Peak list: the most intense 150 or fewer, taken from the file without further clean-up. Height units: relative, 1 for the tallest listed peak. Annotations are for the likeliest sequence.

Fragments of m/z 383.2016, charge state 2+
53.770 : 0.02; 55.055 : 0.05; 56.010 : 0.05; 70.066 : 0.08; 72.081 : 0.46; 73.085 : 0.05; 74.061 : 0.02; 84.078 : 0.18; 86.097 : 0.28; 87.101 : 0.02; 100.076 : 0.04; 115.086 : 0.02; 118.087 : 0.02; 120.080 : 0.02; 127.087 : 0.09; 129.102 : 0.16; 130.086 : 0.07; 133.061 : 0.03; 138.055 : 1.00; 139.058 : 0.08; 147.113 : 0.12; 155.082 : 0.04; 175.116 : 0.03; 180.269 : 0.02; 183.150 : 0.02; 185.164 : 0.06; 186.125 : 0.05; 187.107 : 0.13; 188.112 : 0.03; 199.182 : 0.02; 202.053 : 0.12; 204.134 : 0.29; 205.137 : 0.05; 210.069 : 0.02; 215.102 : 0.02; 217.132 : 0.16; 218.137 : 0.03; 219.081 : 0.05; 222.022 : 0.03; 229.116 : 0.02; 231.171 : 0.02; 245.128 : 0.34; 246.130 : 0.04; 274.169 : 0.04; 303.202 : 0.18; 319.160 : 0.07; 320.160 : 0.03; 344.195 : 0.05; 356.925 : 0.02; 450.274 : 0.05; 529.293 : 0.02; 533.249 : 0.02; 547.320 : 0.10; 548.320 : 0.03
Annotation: 70.066 (imm P), 72.081 (imm V), 73.085 (imm V iso1), 120.080 (imm F), 129.102 (y1-H2O), 130.086 (y1-NH3), 147.113 (y1), 155.082 (b2-CH4SO), 186.125 (y2-H2O), 187.107 (y2-NH3), 188.112 (y2-NH3 iso1), 204.134 (y2), 205.137 (y2 iso1), 219.081 (b2), 274.169 (y5 2+), 303.202 (y3), 344.195 (internal-PFV), 450.274 (y4), 547.320 (y5), 548.320 (y5 iso1)
Top candidate: AM(ox)PFVGK - 0.99
PTMs: oxidation on M2
Share of listed intensity explained: 41%
Bonds covered: 5 of 6
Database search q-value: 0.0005
Protein match: Ketol-acid reductoisomerase (NADP(+)) (ilvC, Q04M32)
Protein's organism: Streptococcus pneumoniae
Observed mass: 764.389 Da
Residues whose order the peaks leave open: A1-M2

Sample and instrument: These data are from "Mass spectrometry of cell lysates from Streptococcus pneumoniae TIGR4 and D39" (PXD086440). Species in the dataset: Streptococcus pneumoniae TIGR4 and Streptococcus pneumoniae D39. Proteins were digested with trypsin. Measurements were performed with Q Exactive HF as the instrument.